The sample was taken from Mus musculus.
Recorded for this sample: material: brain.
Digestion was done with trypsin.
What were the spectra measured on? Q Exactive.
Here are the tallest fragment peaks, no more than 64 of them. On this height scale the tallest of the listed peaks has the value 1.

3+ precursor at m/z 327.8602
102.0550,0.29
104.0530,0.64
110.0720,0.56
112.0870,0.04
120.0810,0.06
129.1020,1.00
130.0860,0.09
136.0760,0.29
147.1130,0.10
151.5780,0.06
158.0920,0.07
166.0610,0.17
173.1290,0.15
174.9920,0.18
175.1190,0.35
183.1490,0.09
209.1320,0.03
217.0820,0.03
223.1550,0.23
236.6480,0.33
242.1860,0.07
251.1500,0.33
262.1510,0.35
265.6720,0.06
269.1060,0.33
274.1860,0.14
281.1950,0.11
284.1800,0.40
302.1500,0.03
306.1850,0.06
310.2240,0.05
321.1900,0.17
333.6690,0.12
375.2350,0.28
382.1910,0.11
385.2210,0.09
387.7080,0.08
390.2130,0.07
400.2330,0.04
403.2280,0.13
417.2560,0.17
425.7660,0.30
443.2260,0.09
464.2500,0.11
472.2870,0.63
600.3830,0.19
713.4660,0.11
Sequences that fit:
- MHLKPISR: very high
Molecular formula: C43H76N14O10S; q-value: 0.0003; Protein: Splicing factor U2AF 35 kDa subunit (U2af1, Q9D883); Measured neutral mass: 980.559 Da; Peptide ends: one end was not made by the enzyme
Fragment matches: 175.1190 y1, 262.1510 y2, 375.2350 y3, 472.2870 y4, 236.6480 y4^2, 600.3830 y5, 713.4660 y6, 425.7660 y7^2, 284.1800 y7^3, 269.1060 b2, 382.1910 b3, 158.0920 y1-NH3, 417.2560 y7-NH3^2, 223.1550 internal-HL-CO, 242.1860 internal-LK, 251.1500 internal-HL, 104.0530 immonium M, 110.0720 immonium H, 112.0870 immonium R-NH3